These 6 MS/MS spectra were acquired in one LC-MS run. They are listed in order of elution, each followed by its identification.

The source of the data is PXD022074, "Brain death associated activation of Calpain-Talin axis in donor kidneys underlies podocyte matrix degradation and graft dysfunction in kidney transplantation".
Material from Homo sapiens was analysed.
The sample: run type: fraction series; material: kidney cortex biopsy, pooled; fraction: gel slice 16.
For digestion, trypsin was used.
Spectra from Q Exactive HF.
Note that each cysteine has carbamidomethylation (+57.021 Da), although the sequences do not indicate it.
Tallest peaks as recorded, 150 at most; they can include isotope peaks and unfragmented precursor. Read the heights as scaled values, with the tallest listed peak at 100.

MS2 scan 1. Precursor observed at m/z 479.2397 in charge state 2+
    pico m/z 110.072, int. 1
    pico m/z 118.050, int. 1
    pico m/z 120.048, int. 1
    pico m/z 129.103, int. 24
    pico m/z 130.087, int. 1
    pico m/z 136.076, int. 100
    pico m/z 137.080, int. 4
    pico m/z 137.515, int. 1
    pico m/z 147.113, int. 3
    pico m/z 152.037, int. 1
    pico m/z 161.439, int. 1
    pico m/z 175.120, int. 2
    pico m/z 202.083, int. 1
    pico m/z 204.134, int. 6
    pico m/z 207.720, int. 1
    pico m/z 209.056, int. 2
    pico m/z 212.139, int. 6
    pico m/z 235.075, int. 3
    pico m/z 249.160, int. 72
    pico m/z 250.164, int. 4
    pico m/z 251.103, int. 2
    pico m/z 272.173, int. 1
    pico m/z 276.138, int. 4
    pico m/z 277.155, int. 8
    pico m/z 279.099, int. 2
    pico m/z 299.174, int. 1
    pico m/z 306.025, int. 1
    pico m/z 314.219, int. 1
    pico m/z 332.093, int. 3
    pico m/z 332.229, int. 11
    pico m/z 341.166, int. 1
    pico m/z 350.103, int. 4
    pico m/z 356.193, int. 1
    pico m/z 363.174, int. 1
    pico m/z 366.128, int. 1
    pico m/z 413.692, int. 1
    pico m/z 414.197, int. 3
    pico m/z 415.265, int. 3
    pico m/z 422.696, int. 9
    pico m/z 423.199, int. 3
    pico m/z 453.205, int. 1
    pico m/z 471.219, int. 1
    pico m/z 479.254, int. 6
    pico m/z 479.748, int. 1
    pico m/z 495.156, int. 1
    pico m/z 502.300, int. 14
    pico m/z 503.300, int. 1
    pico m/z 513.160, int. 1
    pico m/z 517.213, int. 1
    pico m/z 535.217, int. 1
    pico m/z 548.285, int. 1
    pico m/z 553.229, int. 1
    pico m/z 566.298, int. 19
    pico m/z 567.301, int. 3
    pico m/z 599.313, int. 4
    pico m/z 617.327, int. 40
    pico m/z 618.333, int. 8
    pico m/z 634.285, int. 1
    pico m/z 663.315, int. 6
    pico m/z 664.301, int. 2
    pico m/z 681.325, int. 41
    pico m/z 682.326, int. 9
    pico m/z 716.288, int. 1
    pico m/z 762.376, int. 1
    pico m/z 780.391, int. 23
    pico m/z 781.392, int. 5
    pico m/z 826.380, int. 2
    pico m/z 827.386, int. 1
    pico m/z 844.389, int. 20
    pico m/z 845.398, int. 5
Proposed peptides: {"LYDSM(ox)KGK": "99%"}
Peaks accounted for:
y(1)	147.113
y(2)	204.134
y(3)	332.229
y(5)	566.298
y(6)	681.325
y(6)++	341.166
y(7)	844.389
y(7)++	422.696
b(2)	277.155
y(1)-H2O	129.103
y(1)-NH3	130.087
y(3)-H2O	314.219
y(4)-CH4SO	415.265
y(5)-CH4SO	502.300
y(5)-H2O	548.285
y(6)-CH4SO	617.327
y(6)-H2O	663.315
y(6)-NH3	664.301
y(7)-CH4SO	780.391
y(7)-H2O	826.380
y(7)-H2O++	413.692
a(2)	249.160
internal SM(ox)	235.075
internal YD-CO	251.103
internal M(ox)K	276.138
internal YD	279.099
internal DSM(ox)-H2O	332.093
internal DSM(ox)	350.103
internal YDS	366.128
imm Y	136.076
imm Y 13C	137.080
a(2) 13C	250.164
y(7)++ 13C	423.199
y(5)-CH4SO 13C	503.300
y(5) 13C	567.301
y(6)-CH4SO 13C	618.333
y(6) 13C	682.326
y(7)-CH4SO 13C	781.392
y(7)-H2O 13C	827.386
y(7) 13C	845.398

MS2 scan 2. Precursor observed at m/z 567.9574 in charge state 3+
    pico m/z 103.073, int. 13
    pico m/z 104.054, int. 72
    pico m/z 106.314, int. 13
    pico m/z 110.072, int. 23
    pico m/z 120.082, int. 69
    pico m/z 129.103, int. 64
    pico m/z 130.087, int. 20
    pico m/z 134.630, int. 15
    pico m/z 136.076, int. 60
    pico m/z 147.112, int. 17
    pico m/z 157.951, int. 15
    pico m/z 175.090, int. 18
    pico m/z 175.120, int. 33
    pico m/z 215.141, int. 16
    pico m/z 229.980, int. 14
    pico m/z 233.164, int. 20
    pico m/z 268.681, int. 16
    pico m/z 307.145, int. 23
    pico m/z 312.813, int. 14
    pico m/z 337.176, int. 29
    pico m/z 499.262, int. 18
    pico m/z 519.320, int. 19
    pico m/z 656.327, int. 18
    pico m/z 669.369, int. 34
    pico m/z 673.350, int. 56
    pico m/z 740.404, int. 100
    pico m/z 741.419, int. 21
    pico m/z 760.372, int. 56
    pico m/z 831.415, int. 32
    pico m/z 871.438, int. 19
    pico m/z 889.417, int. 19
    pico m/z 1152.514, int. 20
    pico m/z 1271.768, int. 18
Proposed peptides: {"ARSPSVAAMASPQLCR": "90%"}
Organism: Homo sapiens
Peaks accounted for:
y(1)	175.120
y(5)	673.350
y(5)++	337.176
y(6)	760.372
y(7)	831.415
b(5)	499.262
b(7)	669.369
b(8)	740.404
b(9)	871.438
imm M	104.054

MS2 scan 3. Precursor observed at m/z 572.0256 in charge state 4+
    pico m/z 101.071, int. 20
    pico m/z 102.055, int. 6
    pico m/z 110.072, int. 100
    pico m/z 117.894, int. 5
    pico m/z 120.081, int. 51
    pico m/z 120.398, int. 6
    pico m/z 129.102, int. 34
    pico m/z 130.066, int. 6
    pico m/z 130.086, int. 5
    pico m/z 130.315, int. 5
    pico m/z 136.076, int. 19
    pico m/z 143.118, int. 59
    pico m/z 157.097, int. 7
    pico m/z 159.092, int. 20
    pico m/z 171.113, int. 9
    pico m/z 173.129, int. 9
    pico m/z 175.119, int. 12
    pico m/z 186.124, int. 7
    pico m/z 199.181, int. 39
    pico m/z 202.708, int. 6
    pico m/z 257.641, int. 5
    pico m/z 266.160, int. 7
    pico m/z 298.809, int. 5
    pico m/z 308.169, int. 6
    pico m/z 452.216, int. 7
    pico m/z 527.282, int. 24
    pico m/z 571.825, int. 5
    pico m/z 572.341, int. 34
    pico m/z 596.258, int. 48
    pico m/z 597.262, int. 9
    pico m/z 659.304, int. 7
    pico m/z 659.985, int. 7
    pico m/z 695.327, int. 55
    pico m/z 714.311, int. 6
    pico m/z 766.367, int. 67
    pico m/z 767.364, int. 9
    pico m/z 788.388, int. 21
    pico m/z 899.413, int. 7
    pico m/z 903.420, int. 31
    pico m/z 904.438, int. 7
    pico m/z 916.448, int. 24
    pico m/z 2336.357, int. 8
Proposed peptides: {"AVHKEFQQNNWHAVGCGFR": "90%"}
Organism: Homo sapiens
Peaks accounted for:
y(1)	175.119
y(5)	596.258
y(6)	695.327
y(7)	766.367
y(8)	903.420
y(8)++	452.216
y(11)++	659.304
y(16)+++	659.985
b(2)	171.113
b(3)	308.169
a(2)	143.118
internal VG-CO	129.102
internal VG	157.097
internal HK	266.160
imm Q	101.071
imm E	102.055
imm H	110.072
imm F	120.081
imm W	159.092
y(5) 13C	597.262
y(7) 13C	767.364

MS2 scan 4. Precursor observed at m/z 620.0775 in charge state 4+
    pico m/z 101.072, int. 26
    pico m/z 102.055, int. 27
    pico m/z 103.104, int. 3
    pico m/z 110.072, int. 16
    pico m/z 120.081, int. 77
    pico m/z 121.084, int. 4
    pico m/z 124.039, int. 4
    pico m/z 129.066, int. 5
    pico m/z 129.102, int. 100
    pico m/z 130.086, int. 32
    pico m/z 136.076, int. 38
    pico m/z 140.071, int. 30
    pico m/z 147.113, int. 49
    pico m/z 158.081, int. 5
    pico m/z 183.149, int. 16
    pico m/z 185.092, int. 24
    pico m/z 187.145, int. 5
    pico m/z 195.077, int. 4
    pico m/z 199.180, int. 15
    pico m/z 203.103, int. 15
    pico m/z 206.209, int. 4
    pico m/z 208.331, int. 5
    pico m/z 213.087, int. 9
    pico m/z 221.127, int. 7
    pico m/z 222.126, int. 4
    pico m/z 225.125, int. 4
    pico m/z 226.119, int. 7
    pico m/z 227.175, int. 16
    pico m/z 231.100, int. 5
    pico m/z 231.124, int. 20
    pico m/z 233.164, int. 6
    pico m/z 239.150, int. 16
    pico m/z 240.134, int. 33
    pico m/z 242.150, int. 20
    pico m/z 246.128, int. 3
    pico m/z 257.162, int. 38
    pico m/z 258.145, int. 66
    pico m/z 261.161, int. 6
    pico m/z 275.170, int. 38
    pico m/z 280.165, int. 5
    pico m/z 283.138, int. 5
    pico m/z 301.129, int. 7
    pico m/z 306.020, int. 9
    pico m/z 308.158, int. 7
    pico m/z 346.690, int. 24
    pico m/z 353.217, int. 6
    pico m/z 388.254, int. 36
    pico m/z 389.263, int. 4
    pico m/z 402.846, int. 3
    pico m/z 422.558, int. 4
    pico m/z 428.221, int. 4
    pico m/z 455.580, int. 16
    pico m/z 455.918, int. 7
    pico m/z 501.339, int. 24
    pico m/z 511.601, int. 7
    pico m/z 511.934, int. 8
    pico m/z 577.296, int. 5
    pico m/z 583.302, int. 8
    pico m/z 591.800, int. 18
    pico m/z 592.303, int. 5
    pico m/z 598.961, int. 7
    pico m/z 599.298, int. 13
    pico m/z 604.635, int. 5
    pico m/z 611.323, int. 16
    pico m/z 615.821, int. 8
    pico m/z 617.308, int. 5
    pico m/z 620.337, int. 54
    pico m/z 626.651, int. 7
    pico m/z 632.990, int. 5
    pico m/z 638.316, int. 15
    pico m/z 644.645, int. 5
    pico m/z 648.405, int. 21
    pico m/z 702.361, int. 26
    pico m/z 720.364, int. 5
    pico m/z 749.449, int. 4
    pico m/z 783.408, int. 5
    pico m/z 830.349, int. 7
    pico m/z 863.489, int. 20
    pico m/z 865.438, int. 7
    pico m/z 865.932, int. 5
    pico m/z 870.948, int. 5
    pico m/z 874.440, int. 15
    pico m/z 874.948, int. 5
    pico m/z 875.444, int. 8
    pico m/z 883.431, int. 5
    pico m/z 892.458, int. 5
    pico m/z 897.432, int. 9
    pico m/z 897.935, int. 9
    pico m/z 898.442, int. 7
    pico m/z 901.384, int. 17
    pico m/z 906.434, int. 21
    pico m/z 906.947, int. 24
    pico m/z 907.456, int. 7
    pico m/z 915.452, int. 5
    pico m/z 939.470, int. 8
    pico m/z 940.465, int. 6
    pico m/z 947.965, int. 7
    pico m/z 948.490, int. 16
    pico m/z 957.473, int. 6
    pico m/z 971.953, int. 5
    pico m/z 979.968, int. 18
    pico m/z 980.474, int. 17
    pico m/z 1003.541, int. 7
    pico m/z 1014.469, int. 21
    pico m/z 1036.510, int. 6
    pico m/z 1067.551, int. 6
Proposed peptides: {"ETLEKHYGNKPIGM(ox)GGTFIIQK": "90%"}
Organism: Homo sapiens
Peaks accounted for:
y(1)	147.113
y(2)	275.170
y(3)	388.254
y(4)	501.339
y(5)	648.405
y(6)	749.449
y(8)	863.489
y(10)	1067.551
y(21)+++	783.408
b(2)	231.100
b(17)++	915.452
y(1)-H2O	129.102
y(1)-NH3	130.086
y(2)-H2O	257.162
y(2)-NH3	258.145
b(2)-H2O	213.087
b(5)-H2O	583.302
b(6)-H2O	720.364
b(7)-H2O	883.431
b(10)-H2O++	591.800
b(17)-H2O++	906.434
b(17)-NH3++	906.947
b(18)-H2O++	979.968
b(19)-H2O++	1036.510
a(1)	102.055
a(2)	203.103
precursor-NH3++++	615.821
internal II-CO	199.180
internal II	227.175
internal FI-CO	233.164
internal IQ	242.150
internal FI	261.161
internal HY	301.129
imm Q	101.072
imm H	110.072
imm F	120.081
imm Y	136.076
imm F 13C	121.084
b(10)-H2O++ 13C	592.303
b(17)-NH3++ 13C	907.456
b(18)-H2O++ 13C	980.474

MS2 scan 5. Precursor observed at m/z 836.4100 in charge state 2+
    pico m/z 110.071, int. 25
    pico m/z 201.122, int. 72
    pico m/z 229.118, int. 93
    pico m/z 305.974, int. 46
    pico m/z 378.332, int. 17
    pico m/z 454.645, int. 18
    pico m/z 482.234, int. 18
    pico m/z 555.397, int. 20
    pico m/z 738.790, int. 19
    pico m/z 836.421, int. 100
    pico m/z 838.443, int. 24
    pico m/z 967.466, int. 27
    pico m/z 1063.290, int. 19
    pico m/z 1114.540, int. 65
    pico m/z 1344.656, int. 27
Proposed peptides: {"VEVTEFEDIKSGYR": "90%"}
Peaks accounted for:
y(4)	482.234
y(7)	838.443
y(8)	967.466
y(9)	1114.540
y(11)	1344.656
b(2)	229.118
a(2)	201.122

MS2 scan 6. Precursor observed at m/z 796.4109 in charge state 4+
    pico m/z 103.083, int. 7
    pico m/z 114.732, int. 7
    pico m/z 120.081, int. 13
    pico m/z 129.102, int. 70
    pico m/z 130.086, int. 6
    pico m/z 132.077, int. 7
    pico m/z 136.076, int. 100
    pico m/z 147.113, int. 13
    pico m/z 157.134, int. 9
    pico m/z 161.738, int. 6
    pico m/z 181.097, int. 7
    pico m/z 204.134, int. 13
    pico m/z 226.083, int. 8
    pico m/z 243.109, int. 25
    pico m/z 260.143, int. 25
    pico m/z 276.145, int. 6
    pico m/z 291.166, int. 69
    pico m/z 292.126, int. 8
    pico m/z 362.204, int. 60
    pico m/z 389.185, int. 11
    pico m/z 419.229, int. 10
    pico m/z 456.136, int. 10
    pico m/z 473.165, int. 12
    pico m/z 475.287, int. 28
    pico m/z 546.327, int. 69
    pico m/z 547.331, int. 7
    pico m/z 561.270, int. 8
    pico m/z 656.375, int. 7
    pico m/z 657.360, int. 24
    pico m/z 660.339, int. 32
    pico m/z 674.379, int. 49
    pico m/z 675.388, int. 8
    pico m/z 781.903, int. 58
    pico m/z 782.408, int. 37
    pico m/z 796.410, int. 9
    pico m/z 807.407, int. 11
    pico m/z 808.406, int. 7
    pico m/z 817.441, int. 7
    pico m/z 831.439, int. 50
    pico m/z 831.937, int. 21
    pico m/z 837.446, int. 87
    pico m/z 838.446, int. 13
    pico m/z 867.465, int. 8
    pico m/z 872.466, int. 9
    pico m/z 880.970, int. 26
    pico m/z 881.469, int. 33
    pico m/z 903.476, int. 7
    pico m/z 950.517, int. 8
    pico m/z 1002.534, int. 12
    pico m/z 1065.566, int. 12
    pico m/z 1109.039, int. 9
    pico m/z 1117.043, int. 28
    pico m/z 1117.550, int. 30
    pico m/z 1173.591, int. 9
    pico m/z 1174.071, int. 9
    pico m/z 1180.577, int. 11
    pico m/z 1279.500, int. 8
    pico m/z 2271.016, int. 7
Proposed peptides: {"MKETAVFINISRGDVVNQDDLYQALASGK": "99%"}
Organism: Homo sapiens
Peaks accounted for:
y(1)	147.113
y(2)	204.134
y(3)	291.166
y(4)	362.204
y(5)	475.287
y(6)	546.327
y(7)	674.379
y(8)	837.446
y(8)++	419.229
y(10)	1065.566
y(11)	1180.577
b(2)	260.143
b(3)	389.185
b(5)	561.270
b(6)	660.339
b(7)	807.407
b(14)++	781.903
b(15)++	831.439
b(16)++	880.970
b(20)++	1117.043
b(21)++	1173.591
y(1)-H2O	129.102
y(1)-NH3	130.086
y(7)-H2O	656.375
y(7)-NH3	657.360
b(16)-NH3++	872.466
precursor++++	796.410
internal NQ	243.109
internal NQDD	473.165
imm F	120.081
imm Y	136.076
y(6) 13C	547.331
y(7) 13C	675.388
b(14)++ 13C	782.408
b(7) 13C	808.406
b(15)++ 13C	831.937
y(8) 13C	838.446
b(16)++ 13C	881.469
b(20)++ 13C	1117.550